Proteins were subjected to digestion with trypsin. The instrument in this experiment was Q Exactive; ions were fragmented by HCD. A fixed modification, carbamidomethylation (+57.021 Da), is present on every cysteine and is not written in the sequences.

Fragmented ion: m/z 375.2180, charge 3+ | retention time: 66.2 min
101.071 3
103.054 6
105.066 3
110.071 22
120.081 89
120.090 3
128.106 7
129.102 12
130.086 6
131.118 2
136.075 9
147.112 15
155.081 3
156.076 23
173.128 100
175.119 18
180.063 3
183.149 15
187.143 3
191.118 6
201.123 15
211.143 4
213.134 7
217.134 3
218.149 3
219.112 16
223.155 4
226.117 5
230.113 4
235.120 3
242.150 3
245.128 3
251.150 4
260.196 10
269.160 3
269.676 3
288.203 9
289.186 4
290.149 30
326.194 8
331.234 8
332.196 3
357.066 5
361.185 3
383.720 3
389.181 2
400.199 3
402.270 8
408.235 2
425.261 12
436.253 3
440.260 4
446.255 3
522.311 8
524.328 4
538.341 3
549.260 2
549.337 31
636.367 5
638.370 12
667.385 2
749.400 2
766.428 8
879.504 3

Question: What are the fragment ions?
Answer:
mz,ion
101.071,imm. Q
110.071,imm. H
120.081,imm. F
175.119,y1
213.134,y3++
217.134,a2
245.128,b2
288.203,y2
326.194,y8+++
383.720,y6++
408.235,y3-NH3
425.261,y3
440.260,y7++
524.328,y4
638.370,y5
749.400,y6-NH3
766.428,y6

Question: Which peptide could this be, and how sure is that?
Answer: FPLQNVHIR
Probability: 99%